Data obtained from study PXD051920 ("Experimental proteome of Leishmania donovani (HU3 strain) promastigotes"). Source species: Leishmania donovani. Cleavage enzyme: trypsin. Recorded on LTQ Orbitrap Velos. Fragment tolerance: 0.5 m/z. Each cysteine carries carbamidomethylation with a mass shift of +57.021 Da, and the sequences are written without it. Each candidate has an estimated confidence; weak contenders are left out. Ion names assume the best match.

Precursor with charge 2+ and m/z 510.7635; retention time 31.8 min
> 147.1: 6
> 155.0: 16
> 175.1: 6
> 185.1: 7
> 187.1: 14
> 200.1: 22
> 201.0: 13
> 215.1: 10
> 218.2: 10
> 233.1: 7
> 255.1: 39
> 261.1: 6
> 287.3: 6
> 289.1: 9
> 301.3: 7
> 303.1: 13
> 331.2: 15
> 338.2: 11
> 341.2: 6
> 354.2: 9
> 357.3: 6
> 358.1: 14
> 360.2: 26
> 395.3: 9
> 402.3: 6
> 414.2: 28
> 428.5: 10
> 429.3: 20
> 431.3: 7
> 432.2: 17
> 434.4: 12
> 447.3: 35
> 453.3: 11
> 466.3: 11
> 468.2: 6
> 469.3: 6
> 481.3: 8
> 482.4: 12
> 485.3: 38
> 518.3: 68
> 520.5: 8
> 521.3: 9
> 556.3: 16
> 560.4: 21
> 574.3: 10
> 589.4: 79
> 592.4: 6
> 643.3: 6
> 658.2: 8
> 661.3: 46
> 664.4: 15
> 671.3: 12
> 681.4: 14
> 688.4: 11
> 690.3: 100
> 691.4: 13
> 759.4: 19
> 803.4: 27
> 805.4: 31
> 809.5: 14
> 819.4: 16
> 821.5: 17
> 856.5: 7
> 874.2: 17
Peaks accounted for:
147.1  y1
218.2  y2
289.1  y3
360.2  y4
447.3  y5
518.3  y6
589.4  y7
690.3  y8
821.5  y9
200.1  b3
331.2  b4
432.2  b5
574.3  b7
661.3  b8
803.4  b10
414.2  b5-H2O
485.3  b6-H2O
556.3  b7-H2O
643.3  b8-H2O
856.5  b11-H2O
303.1  a4
691.4  y8+i
Interpretation: AGAMTAASAAAK [very high]
Molecular formula: C41H73N13O15S
Mass error: +5.4 ppm
Bond coverage: 9 of 11
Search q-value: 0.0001
Neutral mass: 1019.512 Da
Residues the ladder does not order: A1-A3